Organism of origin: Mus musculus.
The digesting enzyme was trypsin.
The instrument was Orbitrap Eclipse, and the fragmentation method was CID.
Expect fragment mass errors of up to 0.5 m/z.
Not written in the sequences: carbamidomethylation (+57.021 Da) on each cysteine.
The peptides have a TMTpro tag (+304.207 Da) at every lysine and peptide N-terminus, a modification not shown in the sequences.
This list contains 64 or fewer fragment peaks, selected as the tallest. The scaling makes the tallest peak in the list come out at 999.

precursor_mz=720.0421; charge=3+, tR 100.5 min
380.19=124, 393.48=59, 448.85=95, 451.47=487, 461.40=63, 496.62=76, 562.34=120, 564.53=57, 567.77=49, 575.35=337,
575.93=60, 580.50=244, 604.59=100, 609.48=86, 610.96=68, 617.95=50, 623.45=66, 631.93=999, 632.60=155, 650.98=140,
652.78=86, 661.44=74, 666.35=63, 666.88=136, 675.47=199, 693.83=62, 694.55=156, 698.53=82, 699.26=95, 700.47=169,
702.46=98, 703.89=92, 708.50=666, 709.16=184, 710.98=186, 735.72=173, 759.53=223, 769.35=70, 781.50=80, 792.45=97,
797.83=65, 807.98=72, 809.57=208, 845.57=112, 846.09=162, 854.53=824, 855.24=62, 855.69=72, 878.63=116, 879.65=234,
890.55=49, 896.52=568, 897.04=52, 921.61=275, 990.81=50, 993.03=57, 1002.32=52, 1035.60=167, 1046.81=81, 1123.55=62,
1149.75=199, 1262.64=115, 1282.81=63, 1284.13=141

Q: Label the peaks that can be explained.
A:
451.47 y1 +K
580.50 y2 +E
694.55 y3 +N
809.57 y4 +D
896.52 y5 +S
448.85 y5^2
562.34 y7^2 +NL
604.59 b3 +LGE
921.61 b5 +MW
1035.60 b6 +N
1149.75 b7 +N
575.35 b7^2
1262.64 b8 +L
631.93 b8^2
675.47 b9^2 +S
854.53 b12^2 +DNE
878.63 y5-H2O
879.65 y5-NH3
845.57 b12-H2O^2

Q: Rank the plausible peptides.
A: LGEMWNNLSDNEK, 0.99

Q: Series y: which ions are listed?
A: y1, y2, y3, y4, y5 and y7.

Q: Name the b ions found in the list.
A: b3, b5, b6, b7, b8, b9 and b12.

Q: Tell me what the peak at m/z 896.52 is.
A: m/z 896.52 is labelled y5, which refers to the last 5 residues (SDNEK), charge 1+.